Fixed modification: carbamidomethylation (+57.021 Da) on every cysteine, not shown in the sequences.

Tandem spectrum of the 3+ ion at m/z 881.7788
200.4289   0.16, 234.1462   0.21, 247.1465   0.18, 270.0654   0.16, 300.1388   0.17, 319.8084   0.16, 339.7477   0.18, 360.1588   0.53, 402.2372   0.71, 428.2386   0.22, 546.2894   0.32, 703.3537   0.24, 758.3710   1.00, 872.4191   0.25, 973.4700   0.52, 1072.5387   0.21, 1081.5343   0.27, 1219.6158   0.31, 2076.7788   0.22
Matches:
1. FFKPAMPFDLMVFVTNPDGSPASK, probability 90%
Modified residues: none
Mass error: +8.8 ppm
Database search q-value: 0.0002
Organism: Mus musculus
Precursor neutral mass: 2642.315 Da
Stretches of unproven order: F1-D9, L10-V12, P17-D18, G19-S20, P21-A22, S23-K24
Fragment annotation:
y2: 234.15
internal VF: 247.15
internal PAM: 300.14
internal PFD: 360.16
y4: 402.24
internal KPAM: 428.24
y6: 546.29
internal PFDLMV: 703.35
y8: 758.37
y9: 872.42
y10: 973.47
y11: 1072.54
b9: 1081.53
y12: 1219.62

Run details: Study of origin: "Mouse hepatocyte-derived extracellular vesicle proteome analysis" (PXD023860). The sample was sourced from Mus musculus. EVs from 48 h serum-free AML12 conditioned medium by sequential centrifugation and double 100,000 g ultracentrifugation; Rapigest lysis, reduction, alkylation, trypsin digestion; nanoLC-MS/MS on Q Exactive, positive mode, top-10 DDA, m/z 400-1600. For digestion, trypsin was used. These spectra were measured on Q Exactive.